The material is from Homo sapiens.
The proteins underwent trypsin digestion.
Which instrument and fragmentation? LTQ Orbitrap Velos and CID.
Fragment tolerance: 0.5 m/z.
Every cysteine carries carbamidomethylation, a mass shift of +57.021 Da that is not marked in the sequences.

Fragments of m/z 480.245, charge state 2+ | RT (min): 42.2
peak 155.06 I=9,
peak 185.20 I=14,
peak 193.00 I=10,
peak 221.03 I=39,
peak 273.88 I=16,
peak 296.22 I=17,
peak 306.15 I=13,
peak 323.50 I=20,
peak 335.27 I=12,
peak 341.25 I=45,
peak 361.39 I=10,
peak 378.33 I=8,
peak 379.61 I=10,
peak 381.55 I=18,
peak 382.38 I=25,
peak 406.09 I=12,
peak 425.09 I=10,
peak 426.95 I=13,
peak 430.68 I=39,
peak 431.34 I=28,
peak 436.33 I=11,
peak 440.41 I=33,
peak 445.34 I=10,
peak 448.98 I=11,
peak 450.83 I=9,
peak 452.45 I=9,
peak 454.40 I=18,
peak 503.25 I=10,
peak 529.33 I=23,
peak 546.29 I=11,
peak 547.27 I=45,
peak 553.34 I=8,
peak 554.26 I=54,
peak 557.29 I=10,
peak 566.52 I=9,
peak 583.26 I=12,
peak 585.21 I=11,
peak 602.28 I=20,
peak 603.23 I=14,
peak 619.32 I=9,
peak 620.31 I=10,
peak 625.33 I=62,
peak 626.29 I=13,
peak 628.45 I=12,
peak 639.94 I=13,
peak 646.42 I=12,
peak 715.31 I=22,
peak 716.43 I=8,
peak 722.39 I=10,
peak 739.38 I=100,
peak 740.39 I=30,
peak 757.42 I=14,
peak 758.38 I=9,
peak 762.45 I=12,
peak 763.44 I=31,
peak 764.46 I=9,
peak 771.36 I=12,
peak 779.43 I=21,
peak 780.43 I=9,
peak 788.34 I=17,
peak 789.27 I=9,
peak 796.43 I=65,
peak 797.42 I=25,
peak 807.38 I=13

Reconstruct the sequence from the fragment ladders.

Charge 2+ and m/z 480.245 put the neutral mass of the precursor at 958.475 Da.

Take water plus a proton (19.018) as the start and read the y series from the C-terminus:
y(n) 155.06: +136.04 = residues left unassigned
y(n) 341.25: +186.19 = W
y(n) 440.41: +99.16 = V
y(n) 554.26: +113.85 = N
y(n) 625.33: +71.07 = A
y(n) 739.38: +114.05 = N
y(n) 796.43: +57.05 = G
Going from the last y ion to the whole peptide (MH+): 163.05 = Y

b series from the N-terminal end, starting value H+ (1.007):
b2 221.03: +220.02 = a gap consistent with G + Y
b4 406.09: +185.06 = a gap consistent with A + N, or G + K/Q
b6 619.32: +213.23 = a gap consistent with G + R, or N + V
The whole peptide (MH+ - H2O) lies 322.15 above the last b ion, matching residues left unassigned

Together the steps give YGNANVW(136.04 Da), with each open stretch written as its mass.

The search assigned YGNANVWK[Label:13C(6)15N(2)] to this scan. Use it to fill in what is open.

136.04 Da is K[Label:13C(6)15N(2)], whose residues add up to 136.109.
The whole peptide comes to 958.475 Da, against 958.475 measured.

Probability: 0.99
Labelled peaks: y6 at 739.38 | y7 at 796.43 | y5 at 625.33 | y4 at 554.26 | y2 at 341.25 | b2 at 221.03 | y3 at 440.41 | y6 iso1 at 740.39 | y7 iso1 at 797.42 | b6-NH3 at 602.28 | b7-NH3 at 788.34 | y5 iso1 at 626.29 | b4 at 406.09 | a2 at 193.00 | y6-NH3 at 722.39 | b6 at 619.32 | y1 at 155.06 | b7-NH3 iso1 at 789.27